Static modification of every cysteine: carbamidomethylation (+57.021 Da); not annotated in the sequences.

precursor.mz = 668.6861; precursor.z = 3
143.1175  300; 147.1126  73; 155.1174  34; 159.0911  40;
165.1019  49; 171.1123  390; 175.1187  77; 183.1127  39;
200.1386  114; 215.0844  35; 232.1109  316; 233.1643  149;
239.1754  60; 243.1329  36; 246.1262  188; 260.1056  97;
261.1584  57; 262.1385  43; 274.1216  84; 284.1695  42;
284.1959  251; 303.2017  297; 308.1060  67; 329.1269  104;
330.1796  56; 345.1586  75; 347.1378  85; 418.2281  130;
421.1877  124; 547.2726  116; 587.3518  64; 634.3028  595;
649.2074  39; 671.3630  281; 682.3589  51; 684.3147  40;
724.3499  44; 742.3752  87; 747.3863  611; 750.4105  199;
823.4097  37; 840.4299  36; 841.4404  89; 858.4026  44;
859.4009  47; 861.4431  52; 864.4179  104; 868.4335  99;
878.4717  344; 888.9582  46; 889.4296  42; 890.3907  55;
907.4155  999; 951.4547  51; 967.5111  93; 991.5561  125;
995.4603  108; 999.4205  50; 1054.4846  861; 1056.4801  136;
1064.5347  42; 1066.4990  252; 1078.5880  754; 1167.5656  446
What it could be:
1. NLLSEHEQLVVTLEDHK [good, 90%]
Mods: none; Monoisotopic mass: 2003.0324 Da; From protein: Golgi integral membrane protein 4 (GOLIM4, O00461); Protein positions: 205-221; Organism: Homo sapiens; Residues the ladder does not order: N1-L2, L3-E7, L13-D15
Matched peaks: 147.1126 [y1], 200.1386 [a2], 284.1695 [y2], 682.3589 [b12^2], 724.3499 [y6-H2O], 742.3752 [y6], 823.4097 [b7], 841.4404 [y7], 888.9582 [y15^2], 951.4547 [b8], 1064.5347 [b9]

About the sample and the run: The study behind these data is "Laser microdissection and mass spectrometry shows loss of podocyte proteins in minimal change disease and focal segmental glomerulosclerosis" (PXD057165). Origin (species): Homo sapiens. Observational proteomic study comparing podocyte proteins in laser-microdissected glomeruli from kidney biopsies of adults with minimal change disease and primary focal segmental glomerulosclerosis against membranous nephropathy (proteinuric control) and time-zero kidney transplant biopsies (nonproteinuric control). Each case was processed and analysed separately by label-free LC-MS/MS. Sample details: material: kidney glomeruli (laser-microdissected, FFPE biopsy); clinical group: membranous nephropathy. Enzyme: trypsin. Tandem mass spectra were obtained on Q Exactive.